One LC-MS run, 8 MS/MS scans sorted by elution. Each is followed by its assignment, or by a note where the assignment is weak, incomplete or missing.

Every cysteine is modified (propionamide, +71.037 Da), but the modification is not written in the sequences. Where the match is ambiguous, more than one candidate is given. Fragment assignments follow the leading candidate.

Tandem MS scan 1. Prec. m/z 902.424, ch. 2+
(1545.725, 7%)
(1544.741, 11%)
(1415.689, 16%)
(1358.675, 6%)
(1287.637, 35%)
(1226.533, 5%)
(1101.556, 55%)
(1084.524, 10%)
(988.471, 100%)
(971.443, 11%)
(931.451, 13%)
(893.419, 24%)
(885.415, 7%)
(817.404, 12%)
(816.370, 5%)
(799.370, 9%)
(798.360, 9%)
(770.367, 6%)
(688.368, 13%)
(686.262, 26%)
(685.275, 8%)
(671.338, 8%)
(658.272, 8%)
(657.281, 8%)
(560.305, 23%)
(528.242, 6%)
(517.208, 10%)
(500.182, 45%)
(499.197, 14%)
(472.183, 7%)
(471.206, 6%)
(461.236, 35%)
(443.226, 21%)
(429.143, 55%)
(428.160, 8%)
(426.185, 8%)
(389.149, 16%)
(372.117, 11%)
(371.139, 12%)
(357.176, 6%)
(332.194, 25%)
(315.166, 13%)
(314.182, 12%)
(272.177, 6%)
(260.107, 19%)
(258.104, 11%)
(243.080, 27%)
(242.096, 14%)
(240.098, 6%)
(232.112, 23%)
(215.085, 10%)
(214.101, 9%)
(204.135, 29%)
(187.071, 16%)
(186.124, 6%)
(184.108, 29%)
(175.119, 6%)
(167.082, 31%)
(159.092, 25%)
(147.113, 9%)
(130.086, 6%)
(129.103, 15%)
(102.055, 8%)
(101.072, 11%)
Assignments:
988.471: y9
1101.556: y10
429.143: b4-NH3
500.182: b5-NH3
461.236: y4
1287.637: y11
204.135: y2
243.080: b2-NH3
686.262: b6-NH3
332.194: y3
159.092: imm(W)
893.419: prec-H2O++
232.112: a2
560.305: y5
443.226: y4-H2O
260.107: b2
389.149: b3
1415.689: y13
187.071: int. EG
129.103: y1-H2O
499.197: b5-H2O
242.096: b2-H2O
688.368: y6
315.166: y3-NH3
931.451: y8
817.404: y7
314.182: y3-H2O
371.139: b3-H2O
101.072: a1
1544.741: y14
971.443: y9-NH3
517.208: b5
1084.524: y10-NH3
799.370: b7-H2O isotope
798.360: b7-H2O
147.113: y1
685.275: b6-H2O
428.160: b4-H2O
102.055: imm(E)
671.338: y6-NH3
357.176: int. EQV
130.086: y1-NH3
1358.675: y12
186.124: y2-H2O
816.370: b7
1226.533: b11-H2O
Proposed peptides:
1) QMEGAWLGNEQVEQGK, 0.99
Calculated monoisotopic mass: 1802.8257 Da
Matched intensity: 83%
Backbone bonds with an ion: 14 of 15
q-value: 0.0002
Measured neutral mass: 1802.833 Da

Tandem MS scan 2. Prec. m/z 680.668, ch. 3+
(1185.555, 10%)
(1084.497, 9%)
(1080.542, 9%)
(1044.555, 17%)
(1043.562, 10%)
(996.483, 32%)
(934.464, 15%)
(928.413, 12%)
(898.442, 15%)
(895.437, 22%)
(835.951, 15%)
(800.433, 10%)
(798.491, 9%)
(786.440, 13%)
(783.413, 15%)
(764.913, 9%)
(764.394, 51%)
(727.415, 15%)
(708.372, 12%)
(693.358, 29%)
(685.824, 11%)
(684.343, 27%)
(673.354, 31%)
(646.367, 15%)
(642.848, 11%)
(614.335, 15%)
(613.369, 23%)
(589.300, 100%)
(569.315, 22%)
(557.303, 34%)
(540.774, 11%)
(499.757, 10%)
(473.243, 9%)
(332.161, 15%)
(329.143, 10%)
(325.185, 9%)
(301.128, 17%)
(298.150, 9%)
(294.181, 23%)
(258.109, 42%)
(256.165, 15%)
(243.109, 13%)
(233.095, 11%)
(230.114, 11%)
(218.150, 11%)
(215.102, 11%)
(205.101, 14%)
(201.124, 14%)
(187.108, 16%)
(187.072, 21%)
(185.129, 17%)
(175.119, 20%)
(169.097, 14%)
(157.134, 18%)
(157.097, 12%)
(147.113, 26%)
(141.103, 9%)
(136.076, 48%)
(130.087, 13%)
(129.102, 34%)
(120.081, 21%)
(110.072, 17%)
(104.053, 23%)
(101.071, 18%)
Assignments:
764.394: y7
136.076: imm(Y)
129.102: y1-H2O
996.483: y9
693.358: y6
147.113: y1
104.053: imm(M)
294.181: y2
895.437: y8
120.081: imm(F)
101.071: a1
332.161: int. PAY
243.109: b2
130.087: y1-NH3
928.413: b8-NH3
Proposed peptides:
1) QNQDKPAYVTMAGNEVFK, 0.90
Calculated monoisotopic mass: 2038.9782 Da
Matched intensity: 32%
Backbone bonds with an ion: 7 of 17
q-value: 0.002
Measured neutral mass: 2038.982 Da

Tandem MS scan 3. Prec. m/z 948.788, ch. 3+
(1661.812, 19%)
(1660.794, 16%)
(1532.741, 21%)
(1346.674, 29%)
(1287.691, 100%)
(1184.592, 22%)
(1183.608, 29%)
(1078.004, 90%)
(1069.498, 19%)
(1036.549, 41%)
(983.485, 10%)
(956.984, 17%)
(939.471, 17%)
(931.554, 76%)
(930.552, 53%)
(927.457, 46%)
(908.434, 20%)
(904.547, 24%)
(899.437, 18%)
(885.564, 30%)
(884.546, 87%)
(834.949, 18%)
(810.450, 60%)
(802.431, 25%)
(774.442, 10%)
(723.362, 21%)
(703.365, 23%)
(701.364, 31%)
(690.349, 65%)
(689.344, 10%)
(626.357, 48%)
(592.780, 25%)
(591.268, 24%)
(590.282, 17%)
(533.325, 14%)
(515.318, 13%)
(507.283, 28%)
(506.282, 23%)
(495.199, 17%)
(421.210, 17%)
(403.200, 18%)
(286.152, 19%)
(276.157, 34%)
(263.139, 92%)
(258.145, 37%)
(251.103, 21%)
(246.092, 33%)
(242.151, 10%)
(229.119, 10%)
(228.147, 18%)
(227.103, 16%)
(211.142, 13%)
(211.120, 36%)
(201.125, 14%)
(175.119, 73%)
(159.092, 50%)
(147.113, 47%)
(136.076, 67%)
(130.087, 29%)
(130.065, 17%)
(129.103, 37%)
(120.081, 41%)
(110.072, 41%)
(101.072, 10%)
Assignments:
1078.004: b18++
136.076: imm(Y)
690.349: y6
810.450: b8
159.092: imm(W)
147.113: y1
927.457: prec-CH4SO+++
120.081: imm(F)
110.072: imm(H)
1036.549: b10
258.145: y2-H2O
129.103: y1-H2O
211.120: b2-NH3
276.157: y2
130.087: y1-NH3
1183.608: b11
1346.674: b12
592.780: y10++
1532.741: b13
1069.498: b18-NH3++
1661.812: b14 isotope
899.437: b15++
228.147: b2
495.199: int. HNQD
1660.794: b14
101.072: imm(Q)
983.485: y9-CH4SO
Proposed peptides:
1) ARPAALTEPEFYWQHNQDPM(ox)AVEK, 0.90
Calculated monoisotopic mass: 2843.3337 Da
Matched intensity: 46%
Backbone bonds with an ion: 11 of 23
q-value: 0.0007
Measured neutral mass: 2843.342 Da

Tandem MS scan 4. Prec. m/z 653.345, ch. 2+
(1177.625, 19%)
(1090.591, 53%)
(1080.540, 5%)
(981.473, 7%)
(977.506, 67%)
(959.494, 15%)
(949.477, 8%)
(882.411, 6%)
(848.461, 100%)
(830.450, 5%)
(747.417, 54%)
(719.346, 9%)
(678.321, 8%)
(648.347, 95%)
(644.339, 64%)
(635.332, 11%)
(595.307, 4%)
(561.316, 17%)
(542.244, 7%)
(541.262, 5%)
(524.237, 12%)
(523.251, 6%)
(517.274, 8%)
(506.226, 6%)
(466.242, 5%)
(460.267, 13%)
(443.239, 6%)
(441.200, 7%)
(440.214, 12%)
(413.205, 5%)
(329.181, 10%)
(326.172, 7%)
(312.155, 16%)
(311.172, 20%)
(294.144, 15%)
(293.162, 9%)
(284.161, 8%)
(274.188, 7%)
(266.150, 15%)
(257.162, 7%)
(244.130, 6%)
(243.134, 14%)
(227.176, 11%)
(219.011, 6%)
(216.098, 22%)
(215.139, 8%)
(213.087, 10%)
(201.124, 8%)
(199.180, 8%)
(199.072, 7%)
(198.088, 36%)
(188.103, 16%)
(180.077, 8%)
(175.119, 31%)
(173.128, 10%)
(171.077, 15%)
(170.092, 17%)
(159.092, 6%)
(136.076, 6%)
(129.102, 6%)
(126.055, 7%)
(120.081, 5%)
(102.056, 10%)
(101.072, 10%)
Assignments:
848.461: y7
648.347: y5
977.506: y8
644.339: prec-H2O++
747.417: y6
1090.591: y9
198.088: b2-H2O
175.119: y1
216.098: b2
311.172: b3-H2O
1177.625: y10
561.316: y4
312.155: b3-NH3
188.103: a2
959.494: y8-H2O
243.134: int. LE
460.267: y3
440.214: b4-H2O
102.056: imm(E)
329.181: b3
173.128: int. SL-CO
101.072: a1
215.139: int. LE-CO
201.124: int. SL
199.072: b2-NH3
441.200: b4-NH3
542.244: b5-NH3
257.162: y2-NH3
274.188: y2
443.239: y3-NH3
159.092: imm(W)
541.262: b5-H2O
830.450: y7-H2O
Proposed peptides:
1) QSLETVSTWVR, 0.99
Calculated monoisotopic mass: 1304.6725 Da
Matched intensity: 75%
Backbone bonds with an ion: 10 of 10
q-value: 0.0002
Measured neutral mass: 1304.675 Da

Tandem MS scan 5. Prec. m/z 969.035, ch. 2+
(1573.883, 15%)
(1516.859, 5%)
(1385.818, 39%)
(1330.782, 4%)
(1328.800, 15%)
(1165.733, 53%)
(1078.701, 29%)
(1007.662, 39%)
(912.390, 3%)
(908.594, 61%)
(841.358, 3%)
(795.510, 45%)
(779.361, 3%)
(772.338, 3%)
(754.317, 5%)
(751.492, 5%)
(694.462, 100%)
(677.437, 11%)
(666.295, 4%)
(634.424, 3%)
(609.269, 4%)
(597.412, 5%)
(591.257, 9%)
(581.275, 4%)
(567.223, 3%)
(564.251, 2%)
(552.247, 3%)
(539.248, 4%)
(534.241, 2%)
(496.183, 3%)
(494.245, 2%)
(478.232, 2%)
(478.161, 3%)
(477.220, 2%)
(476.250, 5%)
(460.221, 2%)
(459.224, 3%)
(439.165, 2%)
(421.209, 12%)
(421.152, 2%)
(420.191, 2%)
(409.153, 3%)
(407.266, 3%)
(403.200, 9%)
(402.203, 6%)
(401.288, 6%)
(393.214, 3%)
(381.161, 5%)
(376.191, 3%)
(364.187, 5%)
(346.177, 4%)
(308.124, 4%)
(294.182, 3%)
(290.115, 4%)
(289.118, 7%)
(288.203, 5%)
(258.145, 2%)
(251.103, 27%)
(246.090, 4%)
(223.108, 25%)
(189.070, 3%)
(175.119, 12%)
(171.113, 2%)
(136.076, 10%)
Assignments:
694.462: y6
908.594: y8
1165.733: y11
795.510: y7
1385.818: y13
1007.662: y9
1078.701: y10
251.103: b2
223.108: a2
1573.883: y15
1328.800: y12
421.209: b4
175.119: y1
677.437: y6-NH3
136.076: imm(Y)
591.257: b6-H2O
403.200: b4-H2O
401.288: y3
1516.859: y14
597.412: y5
364.187: b3
288.203: y2
609.269: b6
581.275: a6
308.124: int. GYS
346.177: b3-H2O
290.115: int. GYS-H2O
246.090: int. GMG
912.390: b9-H2O
407.266: int. PPVI
772.338: b7
409.153: int. GMGY
841.358: b8-H2O
552.247: b5
189.070: int. GM
294.182: int. PPV
393.214: a4
258.145: int. SAV
439.165: int. MGYS
534.241: b5-H2O
171.113: int. IG
Proposed peptides:
1) SYIGMGYSAVLTPPVILR, 0.99
Calculated monoisotopic mass: 1936.0492 Da
Matched intensity: 88%
Backbone bonds with an ion: 15 of 17
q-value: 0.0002
Measured neutral mass: 1936.055 Da

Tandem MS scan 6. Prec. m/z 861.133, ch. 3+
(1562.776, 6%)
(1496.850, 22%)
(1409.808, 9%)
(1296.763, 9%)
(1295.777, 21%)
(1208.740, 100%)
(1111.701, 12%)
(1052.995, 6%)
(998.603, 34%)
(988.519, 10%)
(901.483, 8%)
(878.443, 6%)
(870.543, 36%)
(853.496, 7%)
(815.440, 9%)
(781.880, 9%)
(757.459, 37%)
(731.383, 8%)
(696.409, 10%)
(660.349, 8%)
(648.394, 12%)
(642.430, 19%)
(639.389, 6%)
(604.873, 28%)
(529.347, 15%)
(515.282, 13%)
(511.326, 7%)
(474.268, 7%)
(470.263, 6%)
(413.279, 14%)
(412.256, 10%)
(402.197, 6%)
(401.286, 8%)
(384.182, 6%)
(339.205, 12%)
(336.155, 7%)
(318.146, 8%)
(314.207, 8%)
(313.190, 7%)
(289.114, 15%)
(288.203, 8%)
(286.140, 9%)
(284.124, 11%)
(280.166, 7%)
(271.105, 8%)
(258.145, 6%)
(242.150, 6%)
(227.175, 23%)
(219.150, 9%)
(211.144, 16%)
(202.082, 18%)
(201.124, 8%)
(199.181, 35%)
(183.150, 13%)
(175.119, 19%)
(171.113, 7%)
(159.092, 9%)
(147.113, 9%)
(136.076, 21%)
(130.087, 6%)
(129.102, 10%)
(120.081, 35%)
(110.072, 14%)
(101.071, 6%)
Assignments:
136.076: imm(Y)
696.409: b7
988.519: y9
129.102: y1-H2O
781.880: y14++
147.113: y1
159.092: imm(W)
731.383: y6
660.349: y5
901.483: y8
474.268: y4
313.190: b3
1562.776: y14
101.071: a1
258.145: y2-NH3
130.087: y1-NH3
Proposed peptides:
1) QALQALAPLLPGEYQSGLAWAQQK, 0.90
Calculated monoisotopic mass: 2580.3700 Da
Matched intensity: 16%
Backbone bonds with an ion: 9 of 23
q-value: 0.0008
Measured neutral mass: 2580.377 Da
Apparently also in the isolation window: LLSNSPLQIDIQLLR, charge 2, m/z 862.01; its peaks: y1 175.119, b2 227.175, y2 288.203, b3 314.207, y3 401.286, b5 515.282, y4 529.347, y5 642.430, y6 757.459, y7 870.543, y8 998.603, y10 1208.740, y11 1295.777, y12 1409.808, y13 1496.850

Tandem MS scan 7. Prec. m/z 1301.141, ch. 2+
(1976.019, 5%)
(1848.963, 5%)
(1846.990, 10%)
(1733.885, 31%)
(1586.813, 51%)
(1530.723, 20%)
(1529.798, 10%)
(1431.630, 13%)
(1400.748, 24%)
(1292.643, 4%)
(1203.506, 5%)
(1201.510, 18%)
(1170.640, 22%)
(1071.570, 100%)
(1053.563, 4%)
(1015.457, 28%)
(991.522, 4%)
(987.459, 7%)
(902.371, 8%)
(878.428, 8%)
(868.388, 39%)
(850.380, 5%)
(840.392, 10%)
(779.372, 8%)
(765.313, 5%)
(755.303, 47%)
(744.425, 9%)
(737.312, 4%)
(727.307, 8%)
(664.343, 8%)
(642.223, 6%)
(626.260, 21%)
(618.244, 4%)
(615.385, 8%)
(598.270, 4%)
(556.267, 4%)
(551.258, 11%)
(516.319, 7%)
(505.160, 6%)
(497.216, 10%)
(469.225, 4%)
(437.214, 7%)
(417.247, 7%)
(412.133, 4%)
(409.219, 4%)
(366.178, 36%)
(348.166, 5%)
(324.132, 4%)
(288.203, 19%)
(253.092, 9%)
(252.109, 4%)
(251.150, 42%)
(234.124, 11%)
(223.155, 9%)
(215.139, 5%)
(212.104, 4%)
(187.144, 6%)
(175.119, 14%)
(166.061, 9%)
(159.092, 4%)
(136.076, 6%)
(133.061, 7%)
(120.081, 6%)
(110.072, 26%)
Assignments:
1071.570: y9
1586.813: y14
755.303: b6
251.150: b2
868.388: b7
366.178: b3
1733.885: y15
1015.457: b8
110.072: imm(H)
1400.748: y12
1170.640: y10
626.260: b5
288.203: y2
175.119: y1
1431.630: b12
497.216: b4
840.392: a7
1529.798: y13
223.155: a2
253.092: int. HD
744.425: y6
615.385: y5
727.307: a6
417.247: y3
987.459: a8
516.319: y4
120.081: imm(F)
505.160: int. DMEE
1976.019: y17
348.166: b3-H2O
850.380: b7-H2O
598.270: a5
1053.563: y9-H2O
469.225: a4
Proposed peptides:
1) LHDMEELFGEVMVPTEEVVEIR, 0.99
Calculated monoisotopic mass: 2600.2502 Da
Matched intensity: 76%
Backbone bonds with an ion: 17 of 21
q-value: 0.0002
Measured neutral mass: 2600.267 Da

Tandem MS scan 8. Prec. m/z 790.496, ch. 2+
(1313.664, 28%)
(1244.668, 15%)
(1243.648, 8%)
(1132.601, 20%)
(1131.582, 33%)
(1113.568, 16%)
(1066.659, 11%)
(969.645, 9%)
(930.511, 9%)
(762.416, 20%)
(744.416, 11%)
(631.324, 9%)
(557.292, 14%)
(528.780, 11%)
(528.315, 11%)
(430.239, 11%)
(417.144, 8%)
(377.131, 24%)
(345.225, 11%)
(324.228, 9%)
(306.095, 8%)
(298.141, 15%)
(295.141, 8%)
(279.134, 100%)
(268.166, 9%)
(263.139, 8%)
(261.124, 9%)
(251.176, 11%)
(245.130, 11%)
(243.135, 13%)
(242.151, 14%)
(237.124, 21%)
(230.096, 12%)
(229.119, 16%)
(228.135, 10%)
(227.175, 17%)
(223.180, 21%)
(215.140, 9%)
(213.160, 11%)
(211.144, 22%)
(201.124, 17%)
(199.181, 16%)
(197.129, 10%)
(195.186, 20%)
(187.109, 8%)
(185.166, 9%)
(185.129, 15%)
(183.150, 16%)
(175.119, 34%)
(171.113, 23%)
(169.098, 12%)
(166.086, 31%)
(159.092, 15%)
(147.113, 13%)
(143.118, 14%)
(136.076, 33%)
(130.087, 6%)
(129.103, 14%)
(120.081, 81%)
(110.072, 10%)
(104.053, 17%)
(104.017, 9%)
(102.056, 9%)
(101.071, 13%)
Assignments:
175.119: y1
201.124: b2
102.056: imm(E)
969.645: y9
Proposed peptides:
1) LSPAELAVIATLLLR, 0.60
Measured neutral mass: 1578.977 Da

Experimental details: Protein digestion was performed with trypsin. Spectra were acquired on Q Exactive.